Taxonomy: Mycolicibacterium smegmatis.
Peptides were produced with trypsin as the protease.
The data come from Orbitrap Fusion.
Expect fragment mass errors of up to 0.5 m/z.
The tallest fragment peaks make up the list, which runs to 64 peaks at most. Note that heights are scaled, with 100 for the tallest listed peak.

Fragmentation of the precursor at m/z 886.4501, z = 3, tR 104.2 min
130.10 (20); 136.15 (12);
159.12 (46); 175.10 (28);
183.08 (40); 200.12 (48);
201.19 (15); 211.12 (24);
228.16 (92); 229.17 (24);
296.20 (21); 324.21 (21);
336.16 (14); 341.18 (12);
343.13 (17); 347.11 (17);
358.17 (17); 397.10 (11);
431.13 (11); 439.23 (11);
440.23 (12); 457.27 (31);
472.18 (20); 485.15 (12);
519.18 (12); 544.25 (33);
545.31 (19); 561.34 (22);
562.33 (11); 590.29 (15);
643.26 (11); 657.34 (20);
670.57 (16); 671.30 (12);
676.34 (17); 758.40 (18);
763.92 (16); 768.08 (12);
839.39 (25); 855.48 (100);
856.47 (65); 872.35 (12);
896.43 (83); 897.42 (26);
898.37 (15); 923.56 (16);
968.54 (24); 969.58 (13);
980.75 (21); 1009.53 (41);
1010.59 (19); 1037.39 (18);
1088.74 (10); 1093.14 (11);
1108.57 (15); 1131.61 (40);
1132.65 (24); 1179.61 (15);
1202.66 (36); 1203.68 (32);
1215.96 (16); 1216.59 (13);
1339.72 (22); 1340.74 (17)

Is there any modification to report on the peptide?
No.

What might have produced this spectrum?
INLDEIDGYVWHAYLPTISPGQR [confident, 99%]

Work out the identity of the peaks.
{"immonium Y": 136.15, "immonium W": 159.12, "y1": 175.10, "a2": 200.12, "b2-17": 211.12, "b2": 228.16, "b3-17": 324.21, "b3": 341.18, "y3-17": 343.13, "b4-17 or y4-18": 439.23, "y4-17": 440.23, "y4": 457.27, "y5": 544.25, "y6": 657.34, "y12^2": 670.57, "y7": 758.40, "y8": 855.48, "y8 M+1": 856.47, "y9": 968.54, "y9 M+1": 969.58, "y17^2": 980.75, "y18^2": 1037.39, "y10": 1131.61, "y11": 1202.66, "y11 M+1": 1203.68, "y21^2": 1215.96, "y12": 1339.72, "y12 M+1": 1340.74}

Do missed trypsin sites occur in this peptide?
No missed cleavages.

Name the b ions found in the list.
b2 and b3.